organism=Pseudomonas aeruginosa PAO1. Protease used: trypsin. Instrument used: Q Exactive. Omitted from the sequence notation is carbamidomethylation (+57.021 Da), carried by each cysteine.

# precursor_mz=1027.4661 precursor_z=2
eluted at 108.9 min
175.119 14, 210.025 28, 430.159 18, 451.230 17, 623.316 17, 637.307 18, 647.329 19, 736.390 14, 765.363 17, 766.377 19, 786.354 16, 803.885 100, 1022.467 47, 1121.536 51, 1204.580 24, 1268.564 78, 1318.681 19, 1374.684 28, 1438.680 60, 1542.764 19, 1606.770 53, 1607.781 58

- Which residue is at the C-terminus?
  R (arginine).

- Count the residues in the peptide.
  The peptide is 19 residues long.

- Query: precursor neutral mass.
  That works out to 2052.918 Da: (m/z − 1.00728) × 2.

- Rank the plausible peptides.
  SSADSPAGLM[Oxidation]VEQGAWFER - almost certain, 99%

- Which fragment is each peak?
  175.119 is y1 | 430.159 is b5-H2O | 451.230 is y3 | 637.307 is y4 | 765.363 is y6 | 786.354 is b9 | 803.885 is y14(2+) | 1022.467 is y8 | 1121.536 is y9 | 1204.580 is y10-CH4SO | 1268.564 is y10 | 1374.684 is y12-CH4SO | 1438.680 is y12 | 1542.764 is y14-CH4SO | 1606.770 is y14 | 1607.781 is y14 isotope

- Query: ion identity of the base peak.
  mz=803.885; ion=y14(2+); description=the last 14 residues (PAGLMVEQGAWFER), charge 2+

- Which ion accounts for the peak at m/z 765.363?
  m/z 765.363 is y6: the last 6 residues (GAWFER), charge 1+.